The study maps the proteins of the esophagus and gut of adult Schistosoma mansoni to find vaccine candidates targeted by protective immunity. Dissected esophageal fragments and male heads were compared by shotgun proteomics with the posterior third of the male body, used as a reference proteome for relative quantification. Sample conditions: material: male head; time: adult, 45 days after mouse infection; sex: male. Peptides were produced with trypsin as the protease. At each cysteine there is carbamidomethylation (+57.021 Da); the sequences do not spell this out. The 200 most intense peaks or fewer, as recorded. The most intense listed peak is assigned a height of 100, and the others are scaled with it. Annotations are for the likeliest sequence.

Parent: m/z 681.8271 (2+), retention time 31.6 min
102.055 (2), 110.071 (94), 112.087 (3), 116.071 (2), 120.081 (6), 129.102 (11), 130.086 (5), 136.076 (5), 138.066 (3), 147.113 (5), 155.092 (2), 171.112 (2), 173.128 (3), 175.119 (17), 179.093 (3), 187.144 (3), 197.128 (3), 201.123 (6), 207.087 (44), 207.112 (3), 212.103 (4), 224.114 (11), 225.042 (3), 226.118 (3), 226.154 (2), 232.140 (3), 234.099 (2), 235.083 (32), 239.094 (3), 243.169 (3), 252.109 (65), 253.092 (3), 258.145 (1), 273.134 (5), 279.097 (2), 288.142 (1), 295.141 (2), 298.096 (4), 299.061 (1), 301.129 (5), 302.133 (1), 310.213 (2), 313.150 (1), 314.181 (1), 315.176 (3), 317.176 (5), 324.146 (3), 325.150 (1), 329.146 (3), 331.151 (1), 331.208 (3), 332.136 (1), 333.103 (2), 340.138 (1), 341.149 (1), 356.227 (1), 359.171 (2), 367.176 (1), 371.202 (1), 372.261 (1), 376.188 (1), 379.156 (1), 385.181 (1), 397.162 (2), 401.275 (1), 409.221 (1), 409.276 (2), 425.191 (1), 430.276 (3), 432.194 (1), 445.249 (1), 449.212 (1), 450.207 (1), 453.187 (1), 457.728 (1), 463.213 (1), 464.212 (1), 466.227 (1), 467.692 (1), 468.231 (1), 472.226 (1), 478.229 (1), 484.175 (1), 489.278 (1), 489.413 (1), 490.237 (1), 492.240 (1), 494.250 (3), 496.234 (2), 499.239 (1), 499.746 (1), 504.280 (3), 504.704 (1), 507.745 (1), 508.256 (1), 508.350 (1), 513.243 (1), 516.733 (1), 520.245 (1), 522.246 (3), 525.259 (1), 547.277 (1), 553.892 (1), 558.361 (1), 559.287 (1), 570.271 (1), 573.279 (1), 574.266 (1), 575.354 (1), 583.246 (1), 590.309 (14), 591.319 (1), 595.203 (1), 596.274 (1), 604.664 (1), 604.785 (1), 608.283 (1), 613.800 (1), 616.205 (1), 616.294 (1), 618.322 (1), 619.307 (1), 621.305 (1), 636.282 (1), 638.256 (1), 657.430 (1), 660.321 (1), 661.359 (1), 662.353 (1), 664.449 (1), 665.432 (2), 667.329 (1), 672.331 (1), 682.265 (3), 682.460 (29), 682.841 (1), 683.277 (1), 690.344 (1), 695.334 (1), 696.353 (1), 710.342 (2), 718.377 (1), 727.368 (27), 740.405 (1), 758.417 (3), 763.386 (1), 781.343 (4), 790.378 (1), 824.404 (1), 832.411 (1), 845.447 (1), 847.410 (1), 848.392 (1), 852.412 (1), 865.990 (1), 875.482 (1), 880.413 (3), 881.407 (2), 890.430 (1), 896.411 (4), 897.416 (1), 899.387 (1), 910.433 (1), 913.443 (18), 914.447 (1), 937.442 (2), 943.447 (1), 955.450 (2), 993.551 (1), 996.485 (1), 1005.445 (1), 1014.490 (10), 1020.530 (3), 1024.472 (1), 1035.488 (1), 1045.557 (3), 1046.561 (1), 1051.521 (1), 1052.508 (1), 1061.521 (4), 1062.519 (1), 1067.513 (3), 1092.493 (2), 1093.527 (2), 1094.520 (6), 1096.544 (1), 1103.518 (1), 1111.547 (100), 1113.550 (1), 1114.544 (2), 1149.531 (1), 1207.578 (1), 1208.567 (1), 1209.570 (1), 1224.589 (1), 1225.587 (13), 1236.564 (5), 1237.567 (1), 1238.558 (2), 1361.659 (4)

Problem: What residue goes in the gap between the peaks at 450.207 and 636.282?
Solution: The residue mass of tryptophan (W) is 186.079, which matches the gap of 186.075.

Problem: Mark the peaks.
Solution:
ion	m/z
Imm-H	110.071
Imm-R-NH3	112.087
y1	175.119
internal-NP	212.103
a2	224.114
y2	232.140
b2-H2O	234.099
b2-NH3	235.083
b2	252.109
internal-NPT-H2O	295.141
internal-HC	298.096
internal-NPT	313.150
y3-NH3	314.181
internal-WH	324.146
internal-WH isotope	325.150
b3-H2O	331.151
y3	331.208
b3-NH3	332.136
internal-HCV	397.162
internal-TWH	425.191
y4	430.276
b4-H2O	432.194
b4	450.207
internal-WHC	484.175
internal-HCVV	496.234
y8-NH3^2+	499.239
y8^2+	507.745
internal-PTWH	522.246
y5-NH3	573.279
internal-WHCV	583.246
y5	590.309
y10-NH3^2+	604.785
b5	636.282
y6-NH3	710.342
y6	727.368
internal-PTWHCV	781.343
y7-NH3	896.411
y7-NH3 isotope	897.416
y7	913.443
y7 isotope	914.447
y8-H2O	996.485
y8	1014.490
y9-H2O	1093.527
y9-NH3	1094.520
y9	1111.547
y10-H2O	1207.578
y10-NH3	1208.567
y10-NH3 isotope	1209.570
y10	1225.587

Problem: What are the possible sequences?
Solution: HNPTWHCVVGR (prob. 99%)

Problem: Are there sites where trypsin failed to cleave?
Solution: Count: 0.

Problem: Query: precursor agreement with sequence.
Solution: The deviation from the calculated m/z of 681.8278 is -1.1 ppm.

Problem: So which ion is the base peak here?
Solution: m/z 1111.547 is identified as y9, representing the last 9 residues (PTWHCVVGR), charge 1+.

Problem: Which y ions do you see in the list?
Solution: y1, y2, y3, y4, y5, y6, y7, y8, y9 and y10.